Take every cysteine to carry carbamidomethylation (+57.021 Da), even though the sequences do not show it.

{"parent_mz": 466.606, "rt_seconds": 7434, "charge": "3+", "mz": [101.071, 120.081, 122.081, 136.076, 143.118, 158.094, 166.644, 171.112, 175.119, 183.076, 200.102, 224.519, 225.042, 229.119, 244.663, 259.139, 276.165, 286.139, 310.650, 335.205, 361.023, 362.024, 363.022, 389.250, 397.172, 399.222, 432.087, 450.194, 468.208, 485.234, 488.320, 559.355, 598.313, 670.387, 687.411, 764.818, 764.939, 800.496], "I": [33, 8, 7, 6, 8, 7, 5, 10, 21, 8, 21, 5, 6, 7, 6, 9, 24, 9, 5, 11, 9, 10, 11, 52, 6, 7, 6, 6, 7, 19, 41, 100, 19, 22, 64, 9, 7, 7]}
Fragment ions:
175.119,y1
276.165,y2
389.250,y3
488.320,y4
244.663,y4++
559.355,y5
687.411,y6
800.496,y7
200.102,b2
485.234,b5
598.313,b6
158.094,y1-NH3
259.139,y2-NH3
670.387,y6-NH3
335.205,y6-H2O++
183.076,b2-NH3
468.208,b5-NH3
143.118,internal GL-CO
171.112,internal GL
229.119,internal LD
286.139,internal GLD
399.222,internal GLDL
101.071,immonium Q
Assignment: AQGLDLLQAVLTR [very high]
PTMs: none
Calculated monoisotopic mass: 1396.8038 Da
Matched intensity: 83%
Cleavages seen: 9 of 12
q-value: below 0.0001
Protein's organism: Mus musculus
Observed mass: 1396.796 Da
Residues the ladder does not order: A1-Q2, G3-D5

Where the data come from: Sample species: Mus musculus. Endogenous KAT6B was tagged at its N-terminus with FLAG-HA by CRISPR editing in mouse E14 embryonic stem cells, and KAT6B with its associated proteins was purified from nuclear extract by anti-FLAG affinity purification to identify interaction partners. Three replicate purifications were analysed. Sample details: strain: E14 embryonic stem cells; material: nuclear extract; genotype: endogenous N-terminal FLAG-HA-tagged Kat6b; treatment: FLAG affinity purification, bait KAT6B; extract: anti-FLAG pull-down eluate, in-gel trypsin digest. Protease: trypsin. Instrument and fragmentation method: Orbitrap Fusion Lumos, HCD.